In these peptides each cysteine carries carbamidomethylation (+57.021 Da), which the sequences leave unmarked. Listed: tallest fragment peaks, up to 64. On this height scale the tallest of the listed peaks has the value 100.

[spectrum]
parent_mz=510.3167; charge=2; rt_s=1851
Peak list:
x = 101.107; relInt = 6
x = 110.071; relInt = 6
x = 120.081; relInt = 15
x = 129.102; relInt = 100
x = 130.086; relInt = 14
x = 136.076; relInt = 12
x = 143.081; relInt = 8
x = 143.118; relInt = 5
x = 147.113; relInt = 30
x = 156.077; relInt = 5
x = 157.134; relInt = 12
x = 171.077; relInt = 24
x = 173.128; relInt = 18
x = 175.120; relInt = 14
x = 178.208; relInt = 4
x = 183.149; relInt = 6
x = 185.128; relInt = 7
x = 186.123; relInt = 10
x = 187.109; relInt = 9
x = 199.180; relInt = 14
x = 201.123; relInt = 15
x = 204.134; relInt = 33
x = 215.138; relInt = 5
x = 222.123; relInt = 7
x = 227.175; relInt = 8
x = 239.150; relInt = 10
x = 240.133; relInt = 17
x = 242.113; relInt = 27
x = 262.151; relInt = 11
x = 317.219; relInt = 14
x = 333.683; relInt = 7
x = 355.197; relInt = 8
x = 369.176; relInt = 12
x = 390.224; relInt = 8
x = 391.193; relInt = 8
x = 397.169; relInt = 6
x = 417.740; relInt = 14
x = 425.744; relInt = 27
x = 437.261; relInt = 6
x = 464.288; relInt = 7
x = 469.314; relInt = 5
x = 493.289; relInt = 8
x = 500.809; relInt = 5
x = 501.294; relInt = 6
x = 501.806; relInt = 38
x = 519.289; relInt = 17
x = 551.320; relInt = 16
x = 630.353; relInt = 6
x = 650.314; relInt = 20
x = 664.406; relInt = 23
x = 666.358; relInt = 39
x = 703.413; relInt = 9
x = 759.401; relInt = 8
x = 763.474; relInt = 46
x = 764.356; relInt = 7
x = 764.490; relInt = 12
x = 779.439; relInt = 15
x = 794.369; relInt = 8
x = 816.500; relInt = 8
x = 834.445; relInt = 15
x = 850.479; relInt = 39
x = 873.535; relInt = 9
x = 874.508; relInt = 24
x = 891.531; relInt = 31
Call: KQVLSFLGK - 0.99
Mods: none; Monoisotopic mass: 1018.6175 Da; Bond coverage: 8 of 8; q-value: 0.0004; Neutral mass: 1018.619 Da; Residues whose order the peaks leave open: none
Marked peaks: 101.11 (a1) | 120.08 (immonium F) | 129.10 (y1-H2O) | 130.09 (y1-NH3) | 147.11 (y1) | 186.12 (y2-H2O) | 187.11 (y2-NH3) | 204.13 (y2) | 239.15 (b2-H2O) | 240.13 (b2-NH3) | 317.22 (y3) | 437.26 (b8++) | 464.29 (y4) | 469.31 (b4) | 501.81 (prec-NH3++) | 551.32 (y5) | 664.41 (y6) | 703.41 (b6) | 763.47 (y7) | 764.49 (y7 isotope) | 816.50 (b7) | 874.51 (y8-NH3) | 891.53 (y8)

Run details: The sample: run type: standard; material: synthetic tryptic peptide pool. Peptides were fragmented with HCD and the spectra were recorded on Orbitrap Fusion ETD. Sample: chemically synthesised peptides.